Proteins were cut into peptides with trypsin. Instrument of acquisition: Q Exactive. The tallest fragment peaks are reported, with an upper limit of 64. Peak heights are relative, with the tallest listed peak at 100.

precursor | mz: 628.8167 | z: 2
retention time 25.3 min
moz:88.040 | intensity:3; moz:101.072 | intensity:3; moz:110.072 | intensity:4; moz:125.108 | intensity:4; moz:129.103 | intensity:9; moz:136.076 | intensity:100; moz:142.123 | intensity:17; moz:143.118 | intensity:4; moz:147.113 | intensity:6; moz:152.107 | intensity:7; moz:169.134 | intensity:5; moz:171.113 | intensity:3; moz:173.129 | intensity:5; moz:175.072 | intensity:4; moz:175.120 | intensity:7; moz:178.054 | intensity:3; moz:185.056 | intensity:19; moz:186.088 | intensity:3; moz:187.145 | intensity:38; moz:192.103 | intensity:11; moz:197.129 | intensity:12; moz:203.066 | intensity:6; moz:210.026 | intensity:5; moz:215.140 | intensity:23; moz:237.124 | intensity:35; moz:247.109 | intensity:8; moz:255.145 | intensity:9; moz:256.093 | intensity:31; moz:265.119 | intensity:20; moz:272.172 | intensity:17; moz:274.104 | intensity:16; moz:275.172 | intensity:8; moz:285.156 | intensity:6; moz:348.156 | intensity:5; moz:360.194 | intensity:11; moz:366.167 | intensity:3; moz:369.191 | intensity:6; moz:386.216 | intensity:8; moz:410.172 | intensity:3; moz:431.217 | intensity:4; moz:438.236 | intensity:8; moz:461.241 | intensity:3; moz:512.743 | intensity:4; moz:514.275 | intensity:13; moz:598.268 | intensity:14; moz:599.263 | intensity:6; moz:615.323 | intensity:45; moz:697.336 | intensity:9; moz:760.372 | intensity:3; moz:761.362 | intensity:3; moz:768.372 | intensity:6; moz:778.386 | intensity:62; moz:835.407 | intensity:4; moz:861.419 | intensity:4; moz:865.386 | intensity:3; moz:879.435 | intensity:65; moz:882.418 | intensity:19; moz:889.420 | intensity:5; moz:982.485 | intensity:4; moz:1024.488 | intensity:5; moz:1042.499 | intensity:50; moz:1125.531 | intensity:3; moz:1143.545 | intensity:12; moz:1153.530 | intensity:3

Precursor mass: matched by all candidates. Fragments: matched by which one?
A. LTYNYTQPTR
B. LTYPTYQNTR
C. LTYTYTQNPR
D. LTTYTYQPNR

Answer: C

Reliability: high, 99%
What each peak is:
136.076	Y immonium
879.435	y7+
778.386	y6+
1042.499	y8+
615.323	y5+
187.145	a2+
237.124	internal-TY-CO
215.140	b2+
265.119	internal-TY
272.172	y2+
514.275	y4+
197.129	b2-H2O+
1143.545	y9+
360.194	b3-H2O+
255.145	y2-NH3+
386.216	y3+
247.109	internal-TY-H2O
175.120	y1+
369.191	y3-NH3+
348.156	internal-TYT-H2O
1024.488	y8-H2O+
512.743	y8-H2O++
431.217	y7-H2O++
861.419	y7-H2O+
461.241	b4-H2O+
1125.531	y9-H2O+
761.362	y6-NH3+
366.167	internal-TYT
101.072	Q immonium
760.372	y6-H2O+